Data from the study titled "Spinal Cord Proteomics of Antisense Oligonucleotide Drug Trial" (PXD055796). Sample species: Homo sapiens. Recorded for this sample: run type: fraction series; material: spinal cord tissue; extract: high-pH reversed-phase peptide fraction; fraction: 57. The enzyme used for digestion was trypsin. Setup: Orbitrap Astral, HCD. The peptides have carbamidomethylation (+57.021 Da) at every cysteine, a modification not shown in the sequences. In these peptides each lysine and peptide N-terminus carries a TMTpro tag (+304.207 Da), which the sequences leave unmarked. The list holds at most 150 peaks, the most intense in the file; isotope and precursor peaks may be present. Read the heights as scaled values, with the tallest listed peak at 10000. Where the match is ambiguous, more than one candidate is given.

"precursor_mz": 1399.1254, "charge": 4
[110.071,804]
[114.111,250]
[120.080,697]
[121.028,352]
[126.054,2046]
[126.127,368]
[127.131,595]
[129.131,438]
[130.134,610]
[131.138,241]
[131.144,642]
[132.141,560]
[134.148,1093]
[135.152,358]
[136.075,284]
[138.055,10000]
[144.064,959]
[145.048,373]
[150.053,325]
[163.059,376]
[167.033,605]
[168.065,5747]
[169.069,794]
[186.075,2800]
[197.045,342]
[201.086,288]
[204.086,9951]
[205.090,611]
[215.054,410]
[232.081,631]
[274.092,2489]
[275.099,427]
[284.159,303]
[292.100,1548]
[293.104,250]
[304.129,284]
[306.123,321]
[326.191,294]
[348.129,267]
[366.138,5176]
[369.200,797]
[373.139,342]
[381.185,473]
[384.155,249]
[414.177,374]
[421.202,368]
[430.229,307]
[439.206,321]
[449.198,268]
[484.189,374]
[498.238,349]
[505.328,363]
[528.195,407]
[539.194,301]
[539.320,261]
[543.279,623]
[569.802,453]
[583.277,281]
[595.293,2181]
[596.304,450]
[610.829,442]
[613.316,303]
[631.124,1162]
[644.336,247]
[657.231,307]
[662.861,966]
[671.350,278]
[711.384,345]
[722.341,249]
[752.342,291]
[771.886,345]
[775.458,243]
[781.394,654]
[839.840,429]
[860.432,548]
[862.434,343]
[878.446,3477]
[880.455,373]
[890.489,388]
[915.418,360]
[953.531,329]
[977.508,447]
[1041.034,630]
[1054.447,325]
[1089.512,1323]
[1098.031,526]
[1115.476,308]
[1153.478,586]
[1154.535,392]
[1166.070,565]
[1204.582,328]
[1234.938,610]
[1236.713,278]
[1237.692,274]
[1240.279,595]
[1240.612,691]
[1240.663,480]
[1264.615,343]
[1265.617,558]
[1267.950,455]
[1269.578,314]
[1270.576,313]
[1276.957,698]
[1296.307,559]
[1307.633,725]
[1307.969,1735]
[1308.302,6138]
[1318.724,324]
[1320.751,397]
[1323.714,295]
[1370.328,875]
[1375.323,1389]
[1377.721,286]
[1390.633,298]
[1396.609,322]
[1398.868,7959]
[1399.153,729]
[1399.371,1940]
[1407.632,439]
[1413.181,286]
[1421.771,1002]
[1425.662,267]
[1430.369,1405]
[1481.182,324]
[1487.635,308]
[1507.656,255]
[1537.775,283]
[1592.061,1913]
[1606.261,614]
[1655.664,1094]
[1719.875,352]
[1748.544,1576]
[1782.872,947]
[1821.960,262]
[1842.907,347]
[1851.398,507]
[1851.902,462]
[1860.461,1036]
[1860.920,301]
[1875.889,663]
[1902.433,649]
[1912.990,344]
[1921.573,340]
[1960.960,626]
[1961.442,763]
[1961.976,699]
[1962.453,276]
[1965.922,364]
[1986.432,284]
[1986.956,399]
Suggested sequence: SLGNVNFTVSAEALESQELCGTEVPSVPEHGR, glycosylated (about 1874 Da of glycan, composition uncertain), taking the precursor as the M+2 isotope peak (90%)
What each peak is: 369.200 = y3 +HGR, 498.238 = y4 +E, 595.293 = y5 +P, 781.394 = y7 +SV, 878.446 = y8 +P, 977.508 = y9 +V, 1264.615 = y12 +GTE, 1098.031 = y20²⁺, 505.328 = b2 +SL, 860.432 = y8-H2O, 1089.512 = y10-NH3, 1407.632 = y13-NH3, 138.055 = oxonium HexNAc fragment, 144.064 = oxonium HexNAc fragment, 168.065 = oxonium HexNAc-2H2O, 186.075 = oxonium HexNAc-H2O, 204.086 = oxonium HexNAc, 366.138 = oxonium HexHexNAc, 528.195 = oxonium Hex2HexNAc, 1307.633 = Y1³⁺, 1375.323 = Y2³⁺, 1960.960 = Y1²⁺, 201.086 = int AE, 284.159 = int VPS, 110.071 = Imm-H, 120.080 = Imm-F, 126.127 = tag reporter, 127.131 = tag reporter, 129.131 = tag reporter, 130.134 = tag reporter, 131.138 = tag reporter, 131.144 = tag reporter, 132.141 = tag reporter, 134.148 = tag reporter, 135.152 = tag reporter, 169.069 = oxonium HexNAc-2H2O isotope, 205.090 = oxonium HexNAc isotope, 1307.969 = Y1³⁺ isotope, 1308.302 = Y1³⁺ 2nd isotope